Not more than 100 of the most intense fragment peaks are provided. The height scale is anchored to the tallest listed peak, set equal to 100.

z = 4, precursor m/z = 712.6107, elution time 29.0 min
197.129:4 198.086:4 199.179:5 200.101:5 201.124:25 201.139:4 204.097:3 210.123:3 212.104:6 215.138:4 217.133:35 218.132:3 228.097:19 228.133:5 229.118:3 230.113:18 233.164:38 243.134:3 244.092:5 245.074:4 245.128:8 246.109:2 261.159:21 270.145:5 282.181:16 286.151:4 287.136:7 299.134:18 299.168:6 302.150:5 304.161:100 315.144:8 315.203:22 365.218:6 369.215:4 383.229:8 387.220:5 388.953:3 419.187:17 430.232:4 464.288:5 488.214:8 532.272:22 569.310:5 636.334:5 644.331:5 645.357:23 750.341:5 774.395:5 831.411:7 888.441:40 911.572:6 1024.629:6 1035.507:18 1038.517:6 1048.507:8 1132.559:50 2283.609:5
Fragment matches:
m/z 304.161: y(2)
m/z 419.187: y(3)
m/z 532.272: y(4)
m/z 645.357: y(5)
m/z 774.395: y(6)
m/z 831.411: y(7)
m/z 888.441: y(8)
m/z 1035.507: y(9)
m/z 1132.559: y(10)
m/z 201.124: b(2)
m/z 387.220: b(4)
m/z 286.151: y(2)-H2O
m/z 287.136: y(2)-NH3
m/z 282.181: b(3)-H2O
m/z 369.215: b(4)-H2O
m/z 212.104: internal TQ-H2O
m/z 215.138: internal EI-CO
m/z 217.133: internal PF-CO
m/z 228.097: internal SGT-H2O
m/z 228.133: internal QV
m/z 229.118: internal ID
m/z 230.113: internal TQ
m/z 243.134: internal EI
m/z 244.092: internal GGE
m/z 245.074: internal DE
m/z 245.128: internal PF
m/z 246.109: internal SGT
m/z 270.145: internal TAP
m/z 299.168: internal QVA
m/z 302.150: internal PFG
m/z 315.144: internal WQ
m/z 488.214: internal PFGGE
Interpretation: VTVSLWQGETQVASGTAPFGGEIIDER
Confidence: 0.90
PTMs: none
Error: +1.8 ppm
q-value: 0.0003
Precursor neutral mass: 2846.414 Da
Order taken from the database: V1-T2, V3-S4, L5-A17, E26-R27

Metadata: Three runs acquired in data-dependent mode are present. Proteolysis was carried out with trypsin. The fragmentation method was HCD.